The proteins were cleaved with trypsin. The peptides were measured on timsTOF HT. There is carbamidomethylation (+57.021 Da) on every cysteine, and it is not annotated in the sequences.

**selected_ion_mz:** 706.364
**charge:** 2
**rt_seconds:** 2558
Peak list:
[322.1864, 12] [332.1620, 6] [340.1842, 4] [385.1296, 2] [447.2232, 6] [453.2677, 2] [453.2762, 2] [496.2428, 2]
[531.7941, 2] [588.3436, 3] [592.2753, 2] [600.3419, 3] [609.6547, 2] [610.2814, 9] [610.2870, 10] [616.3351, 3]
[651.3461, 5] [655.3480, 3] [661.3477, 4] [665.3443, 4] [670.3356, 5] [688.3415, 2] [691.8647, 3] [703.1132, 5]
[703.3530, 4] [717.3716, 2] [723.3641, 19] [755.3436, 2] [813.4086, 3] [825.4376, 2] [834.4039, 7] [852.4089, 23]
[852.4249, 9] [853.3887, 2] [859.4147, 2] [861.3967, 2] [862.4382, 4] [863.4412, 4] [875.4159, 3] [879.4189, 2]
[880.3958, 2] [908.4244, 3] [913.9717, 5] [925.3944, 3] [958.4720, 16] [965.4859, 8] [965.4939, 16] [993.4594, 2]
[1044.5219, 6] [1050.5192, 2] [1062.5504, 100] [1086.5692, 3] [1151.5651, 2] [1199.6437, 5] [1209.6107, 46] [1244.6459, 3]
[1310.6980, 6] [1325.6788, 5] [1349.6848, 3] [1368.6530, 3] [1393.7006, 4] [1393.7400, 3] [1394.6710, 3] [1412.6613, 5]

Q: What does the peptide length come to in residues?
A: 12 amino acid residues.

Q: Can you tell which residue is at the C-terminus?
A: It is lysine (K).

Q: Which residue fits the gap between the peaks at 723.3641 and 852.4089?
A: A residue mass of 129.0426, that of glutamate (E), matches the observed gap of 129.0448.

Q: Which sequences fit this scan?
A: TTFPIEIYENGK
ID confidence: confident, 99%
Next best: n/a

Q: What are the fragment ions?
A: 610.2814 y5+ | 723.3641 y6+ +I | 852.4089 y7+ +E | 1062.5504 y9+ +PI | 1209.6107 y10+ +F | 447.2232 b4+ | 965.4939 b8+ | 592.2753 y5-H2O+ | 834.4039 y7-H2O+ | 332.1620 b3-H2O+ | 340.1842 internal PIE | 453.2677 internal PIEI | 616.3351 internal PIEIY

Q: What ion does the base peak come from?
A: The ion y9+ accounts for m/z 1062.5504: the last 9 residues (PIEIYENGK), charge 1+.

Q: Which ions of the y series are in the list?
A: y5, y6, y7, y9 and y10.

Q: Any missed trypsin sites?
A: None were missed.